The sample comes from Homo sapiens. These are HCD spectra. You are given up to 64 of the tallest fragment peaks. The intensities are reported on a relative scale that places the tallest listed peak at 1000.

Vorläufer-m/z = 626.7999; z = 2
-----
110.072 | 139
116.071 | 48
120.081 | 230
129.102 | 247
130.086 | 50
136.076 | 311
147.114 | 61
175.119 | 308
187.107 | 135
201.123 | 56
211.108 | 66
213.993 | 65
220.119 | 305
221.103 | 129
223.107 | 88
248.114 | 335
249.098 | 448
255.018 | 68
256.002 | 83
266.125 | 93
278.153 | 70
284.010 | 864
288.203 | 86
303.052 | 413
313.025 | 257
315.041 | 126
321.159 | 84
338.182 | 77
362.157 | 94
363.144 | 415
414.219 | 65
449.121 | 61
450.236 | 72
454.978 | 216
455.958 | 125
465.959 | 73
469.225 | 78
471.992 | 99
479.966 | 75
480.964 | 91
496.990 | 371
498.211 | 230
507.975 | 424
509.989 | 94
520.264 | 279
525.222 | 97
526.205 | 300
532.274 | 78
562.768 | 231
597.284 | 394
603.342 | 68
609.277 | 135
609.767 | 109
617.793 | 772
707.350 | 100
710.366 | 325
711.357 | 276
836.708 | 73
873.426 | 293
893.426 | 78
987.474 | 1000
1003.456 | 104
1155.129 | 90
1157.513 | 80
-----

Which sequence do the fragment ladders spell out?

For precursor m/z 626.7999 and charge 2+: neutral mass 1251.585 Da.

y series read C-terminus first; origin at water plus a proton (19.018):
y1 175.119: +156.101 = R
y2 338.182: +163.063 = Y
y3 469.225: +131.043 = M
y4 597.284: +128.059 = Q
y5 710.366: +113.082 = L/I
y6 873.426: +163.060 = Y
y7 987.474: +114.048 = N
From the last y ion to the whole peptide (MH+): 265.12 = maybe H + Q; order not shown

Combined: [gap 265.12]NYLQMYR. These steps give only the mass of each gap. Leu and Ile weigh the same, so both are written L.

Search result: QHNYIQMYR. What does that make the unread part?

QH weighs 265.117, for the gap of 265.12.
Calculated mass 1251.582 Da; observed 1251.585 Da.

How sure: 99%
Assigned peaks: imm H (110.07), imm Y (136.08), y1 (175.12), b2-H2O (248.11), b2-NH3 (249.10), b2 (266.13), y2-NH3 (321.16), y2 (338.18), b3-H2O (362.16), b3-NH3 (363.14), y3 (469.23), b4-H2O (525.22), b4-NH3 (526.21), y8(2+) (562.77), y4 (597.28), precursor-H2O(2+) (617.79), y5 (710.37), y6 (873.43), y7 (987.47)